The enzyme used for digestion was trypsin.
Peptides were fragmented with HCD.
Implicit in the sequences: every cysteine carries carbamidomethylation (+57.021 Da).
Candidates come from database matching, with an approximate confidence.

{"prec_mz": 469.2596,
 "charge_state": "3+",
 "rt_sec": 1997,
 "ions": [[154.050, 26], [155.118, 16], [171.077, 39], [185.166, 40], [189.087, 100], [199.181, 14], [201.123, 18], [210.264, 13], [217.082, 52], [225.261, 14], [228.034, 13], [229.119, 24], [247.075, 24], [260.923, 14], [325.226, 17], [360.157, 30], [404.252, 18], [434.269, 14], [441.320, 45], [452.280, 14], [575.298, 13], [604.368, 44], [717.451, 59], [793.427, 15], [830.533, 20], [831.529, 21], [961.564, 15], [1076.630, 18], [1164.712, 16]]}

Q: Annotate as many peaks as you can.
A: [(404.252, "y(3)"), (604.368, "y(5)"), (717.451, "y(6)"), (830.533, "y(7)"), (217.082, "b(2)"), (189.087, "a(2)"), (201.123, "int LS"), (229.119, "int ID"), (247.075, "int DM"), (360.157, "int IDM"), (831.529, "y(7) iso1")]

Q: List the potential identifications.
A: SEIDMLLSLKEK, 0.99

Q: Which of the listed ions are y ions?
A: y3, y5, y6 and y7.

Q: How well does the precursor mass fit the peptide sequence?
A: Calculation gives m/z 469.2584, hence an error of +2.5 ppm.